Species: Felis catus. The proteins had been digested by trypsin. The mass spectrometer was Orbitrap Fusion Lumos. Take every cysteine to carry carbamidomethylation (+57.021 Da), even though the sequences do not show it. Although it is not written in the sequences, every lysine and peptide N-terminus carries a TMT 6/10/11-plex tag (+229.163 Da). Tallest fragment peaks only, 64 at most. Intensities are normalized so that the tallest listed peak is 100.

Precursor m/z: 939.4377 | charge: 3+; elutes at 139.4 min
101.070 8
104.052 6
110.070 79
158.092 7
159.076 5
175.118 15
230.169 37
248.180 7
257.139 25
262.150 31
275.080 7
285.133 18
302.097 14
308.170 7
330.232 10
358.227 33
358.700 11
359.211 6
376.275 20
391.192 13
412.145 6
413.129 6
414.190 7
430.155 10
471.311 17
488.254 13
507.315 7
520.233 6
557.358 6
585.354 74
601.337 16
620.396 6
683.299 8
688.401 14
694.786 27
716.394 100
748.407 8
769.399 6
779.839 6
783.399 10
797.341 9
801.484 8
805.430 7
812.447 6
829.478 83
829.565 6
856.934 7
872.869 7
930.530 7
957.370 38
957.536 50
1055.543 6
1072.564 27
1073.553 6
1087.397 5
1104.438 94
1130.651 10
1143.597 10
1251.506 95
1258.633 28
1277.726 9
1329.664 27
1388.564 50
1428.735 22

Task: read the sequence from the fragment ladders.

Neutral mass 2815.291 Da (precursor m/z 939.4377, 3+).

y series, read from the C-terminus, beginning at water plus a proton (19.018):
y1 175.118: +156.100 = R
y2 262.150: +87.032 = S
y3 391.192: +129.042 = E
y4 520.233: +129.041 = E
y5 683.299: +163.066 = Y
y6 797.341: +114.042 = N
y7 957.370: +160.029 = C(+57.02)
y8 1104.438: +147.068 = F
y9 1251.506: +147.068 = F
y10 1388.564: +137.058 = H
Beyond the last y ion, up to the whole peptide (MH+): 1427.73 = unidentified residues

b ladder, starting at 1.007 for a proton, read from the N-terminus:
b1 358.227: +357.220 = Q with the terminal +229.16
b2 471.311: +113.084 = L/I
b3 585.354: +114.043 = N
b4 716.394: +131.040 = M
b5 829.478: +113.084 = L/I
b6 957.536: +128.058 = Q
b7 1072.564: +115.028 = perhaps D
b8 1143.597: +71.033 = A
b9 1258.633: +115.036 = D
b10 1329.664: +71.031 = A
b11 1428.735: +99.071 = V

These singly charged ions give only part of the sequence: QLNMLQ[115.028 Da]ADAVHFFCNYEESR. L = Leu or Ile.

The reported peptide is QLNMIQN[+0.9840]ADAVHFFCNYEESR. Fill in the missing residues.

N[+0.9840] weighs 115.027, for the gap of 115.028.
Calculated mass 2815.290 Da; observed 2815.291 Da.

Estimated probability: 0.99
What each peak is:
  716.394 b4
  1251.506 y9
  1104.438 y8
  829.478 b5
  110.070 Imm-H
  585.354 b3
  1388.564 y10
  957.536 b6
  957.370 y7
  230.169 cleaved tag
  358.227 b1
  262.150 y2
  1258.633 b9
  1329.664 b10
  1072.564 b7
  694.786 y10^2+
  257.139 internal-HF-CO
  1428.735 b11
  285.133 internal-HF
  471.311 b2
  175.118 y1
  688.401 a4
  302.097 internal-N[+0.9840]AD
  391.192 y3
  783.399 b12^2+
  430.155 internal-QN[+0.9840]AD
  1143.597 b8
  330.232 a1
  797.341 y6
  801.484 a5
  101.070 Imm-Q
  683.299 y5
  872.869 y14^2+
  308.170 internal-AVH
  158.092 y1-NH3
  275.080 internal-CN
  856.934 b13^2+
  1055.543 b7-NH3
  520.233 y4
  779.839 y12^2+
  812.447 b5-NH3
  104.052 Imm-M
  557.358 a3